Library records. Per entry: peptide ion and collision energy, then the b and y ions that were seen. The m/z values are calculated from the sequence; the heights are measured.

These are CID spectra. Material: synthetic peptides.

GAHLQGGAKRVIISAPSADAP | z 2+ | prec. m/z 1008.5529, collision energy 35
```text
379.2088  1 <b_4>
460.2038  7 <y_5>
488.7754  1 <b_10++>
507.2674  1 <b_5>
538.3096  1 <b_11++>
557.2566  11 <y_6>
564.2889  3 <b_6>
594.8516  3 <b_12++>
598.8353  1 <y_12++>
621.3104  1 <b_7>
694.9097  3 <b_14++>
715.3257  1 <y_8>
730.4282  8 <b_15++>
755.4229  1 <y_16++>
819.4521  2 <y_17++>
820.4424  1 <b_9>
822.4706  4 <b_17++>
828.4098  6 <y_9>
857.9892  2 <b_18++>
915.5027  88 <b_19++>
944.5236  15 <y_19++>
951.0212  100 <b_20++>
980.0422  2 <y_20++>
1075.6119  4 <b_11>
1188.6960  5 <b_12>
1301.7800  21 <b_13>
1324.7583  1 <y_13>
1388.8121  2 <b_14>
1395.7954  2 <y_14>
1452.8169  4 <y_15>
1459.8492  18 <b_15>
1509.8384  2 <y_16>
1556.9020  4 <b_16>
1637.8970  2 <y_17>
```

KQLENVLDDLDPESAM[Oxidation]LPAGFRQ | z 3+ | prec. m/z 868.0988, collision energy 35
```text
254.1373  1 <y_4++>
257.1608  1 <b_2>
303.1775  3 <y_2>
307.1689  1 <b_5++>
338.1823  1 <y_6++>
370.2449  3 <b_3>
394.7243  2 <y_7++>
413.2451  1 <b_7++>
450.2459  2 <y_3>
468.2420  2 <y_8++>
499.2875  3 <b_4>
507.2674  4 <y_4>
528.2720  3 <b_9++>
547.2766  3 <y_10++>
578.3045  4 <y_5>
584.8140  4 <b_10++>
611.7979  1 <y_11++>
613.3304  6 <b_5>
642.3275  4 <b_11++>
660.3243  40 <y_12++>
675.3573  56 <y_6>
690.8539  2 <b_12++>
712.3988  13 <b_6>
717.8377  7 <y_13++>
755.3752  9 <b_13++>
774.3798  9 <y_14++>
788.4413  16 <y_7>
825.4828  12 <b_7>
831.8932  15 <y_15++>
834.4098  14 <b_15++>
889.4067  3 <y_16++>
907.9275  23 <b_16++>
935.4767  12 <y_8>
940.5098  6 <b_8>
945.9487  4 <y_17++>
964.4695  55 <b_17++>
995.4830  6 <y_18++>
1006.5139  11 <y_9>
1012.9959  7 <b_18++>
1048.5144  22 <b_19++>
1052.5044  5 <y_19++>
1055.5367  6 <b_9>
1077.0251  4 <b_20++>
1093.5459  34 <y_10>
1150.5593  24 <b_21++>
1168.6208  6 <b_10>
1173.5677  14 <y_21++>
1222.5885  1 <y_11>
1228.6100  100 <b_22++>
1237.5970  12 <y_22++>
1283.6478  16 <b_11>
1319.6412  5 <y_12>
1380.7006  2 <b_12>
1434.6682  1 <y_13>
1509.7432  1 <b_13>
1547.7522  1 <y_14>
1596.7751  2 <b_14>
1662.7792  1 <y_15>
1667.8123  1 <b_15>
1777.8062  1 <y_16>
1927.9318  1 <b_17>
```

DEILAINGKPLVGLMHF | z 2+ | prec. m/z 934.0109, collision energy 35
```text
303.1452  4 <y_2>
358.1609  6 <b_3>
434.1856  4 <y_3>
457.2519  58 <y_8++>
471.2449  9 <b_4>
521.2993  4 <y_9++>
526.2928  5 <b_10++>
542.2820  33 <b_5>
547.2697  3 <y_4>
604.2912  14 <y_5>
632.3690  4 <b_12++>
655.3661  29 <b_6>
660.8797  4 <b_13++>
663.3735  6 <y_12++>
698.8921  12 <y_13++>
703.3596  9 <y_6>
717.4218  6 <b_14++>
755.4341  13 <y_14++>
769.4091  100 <b_7>
811.9762  8 <y_15++>
816.4437  13 <y_7>
826.4305  13 <b_8>
851.4714  70 <b_16++>
876.4975  28 <y_16++>
913.4964  55 <y_8>
954.5255  5 <b_9>
1041.5914  10 <y_9>
1051.5782  7 <b_10>
1098.6128  24 <y_10>
1164.6624  7 <b_11>
1212.6558  30 <y_11>
1263.7307  8 <b_12>
1320.7522  1 <b_13>
1325.7399  12 <y_12>
1396.7770  7 <y_13>
1433.8362  4 <b_14>
1509.8610  4 <y_14>
1564.8767  10 <b_15>
1701.9357  1 <b_16>
```

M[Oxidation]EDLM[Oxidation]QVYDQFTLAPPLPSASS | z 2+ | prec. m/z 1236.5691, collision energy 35
```text
448.2038  9 <y_5>
561.2878  2 <y_6>
652.2317  2 <b_5>
658.3406  1 <y_7>
755.3934  100 <y_8>
780.2903  2 <b_6>
826.4305  27 <y_9>
879.3586  5 <b_7>
939.5146  3 <y_10>
1040.5623  5 <y_11>
1042.4220  5 <b_8>
1157.4490  6 <b_9>
1187.6306  3 <y_12>
1315.6892  2 <y_13>
1430.7162  1 <y_14>
1533.6237  1 <b_12>
1593.7795  4 <y_15>
1646.7076  11 <b_13>
1717.7448  47 <b_14>
1820.9065  1 <y_17>
```

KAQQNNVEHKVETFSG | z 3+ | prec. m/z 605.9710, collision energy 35
```text
200.1394  1 <b_2>
285.6534  1 <b_5++>
310.1397  3 <y_3>
328.1979  3 <b_3>
342.6748  5 <b_6++>
384.2003  1 <y_7++>
392.2090  5 <b_7++>
411.1874  2 <y_4>
452.7298  7 <y_8++>
456.2565  2 <b_4>
517.2511  4 <y_9++>
525.2598  5 <b_9++>
540.2300  10 <y_5>
566.7853  5 <y_10++>
570.2994  7 <b_5>
589.3073  10 <b_10++>
623.8068  1 <y_11++>
638.8415  10 <b_11++>
639.2985  10 <y_6>
680.8282  3 <y_12++>
684.3423  10 <b_6>
703.3628  26 <b_12++>
744.8575  14 <y_13++>
753.8866  15 <b_13++>
767.3934  7 <y_7>
783.4108  8 <b_7>
808.8868  4 <y_14++>
827.4208  100 <b_14++>
844.4053  31 <y_15++>
870.9368  2 <b_15++>
904.4523  9 <y_8>
912.4534  7 <b_8>
1033.4949  8 <y_9>
1049.5123  3 <b_9>
1132.5634  1 <y_10>
1177.6073  1 <b_10>
1246.6062  1 <y_11>
1276.6757  1 <b_11>
1405.7183  1 <b_12>
```

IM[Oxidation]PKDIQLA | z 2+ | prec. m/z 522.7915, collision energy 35
```text
203.1390  1 <y_2>
243.6409  1 <b_4++>
261.1267  3 <b_2>
301.1544  1 <b_5++>
331.1976  1 <y_3>
358.1795  1 <b_3>
392.7318  1 <y_7++>
421.7257  2 <b_7++>
444.2816  1 <y_4>
466.2495  1 <y_8++>
478.2677  100 <b_8++>
486.2745  1 <b_4>
559.3086  1 <y_5>
601.3014  1 <b_5>
687.4036  1 <y_6>
714.3855  1 <b_6>
784.4564  11 <y_7>
842.4440  2 <b_7>
931.4918  1 <y_8>
955.5281  1 <b_8>
```